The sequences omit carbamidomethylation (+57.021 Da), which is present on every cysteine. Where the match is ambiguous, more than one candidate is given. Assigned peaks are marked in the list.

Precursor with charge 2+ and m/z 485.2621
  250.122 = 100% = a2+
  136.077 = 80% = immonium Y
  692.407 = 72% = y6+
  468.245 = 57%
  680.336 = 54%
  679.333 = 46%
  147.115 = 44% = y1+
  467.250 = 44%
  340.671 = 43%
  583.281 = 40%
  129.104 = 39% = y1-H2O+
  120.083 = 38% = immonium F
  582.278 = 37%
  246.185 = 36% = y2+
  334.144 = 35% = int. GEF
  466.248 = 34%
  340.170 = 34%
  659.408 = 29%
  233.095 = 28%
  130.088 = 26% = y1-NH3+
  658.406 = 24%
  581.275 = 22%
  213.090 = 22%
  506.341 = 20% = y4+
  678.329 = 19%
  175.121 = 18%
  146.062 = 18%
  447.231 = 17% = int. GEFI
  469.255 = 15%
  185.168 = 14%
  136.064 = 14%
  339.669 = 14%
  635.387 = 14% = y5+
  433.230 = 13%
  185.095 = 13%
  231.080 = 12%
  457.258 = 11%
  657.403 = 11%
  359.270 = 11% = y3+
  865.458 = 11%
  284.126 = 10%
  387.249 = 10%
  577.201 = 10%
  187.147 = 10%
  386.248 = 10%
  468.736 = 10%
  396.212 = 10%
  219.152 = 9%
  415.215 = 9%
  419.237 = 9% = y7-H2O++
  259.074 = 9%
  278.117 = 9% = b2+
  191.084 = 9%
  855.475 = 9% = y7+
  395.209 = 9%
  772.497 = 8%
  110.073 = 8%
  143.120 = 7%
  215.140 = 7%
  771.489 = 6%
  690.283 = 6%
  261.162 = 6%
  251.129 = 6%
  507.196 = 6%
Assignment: NYGEFIVK
Probability correct: 99%
Precursor error: +13.3 ppm | Explained intensity: 39% | Bond coverage: 7 of 7 | Neutral mass: 968.510 Da | Order not fixed by the main ion series: none

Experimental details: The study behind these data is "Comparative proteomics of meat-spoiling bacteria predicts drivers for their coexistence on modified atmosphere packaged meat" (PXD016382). Sample details: material: bacterial cells; medium: meat simulation medium; time: exponential growth phase. The protein sample was treated with trypsin for digestion. Recorded with HCD fragmentation (instrument: Q Exactive HF-X).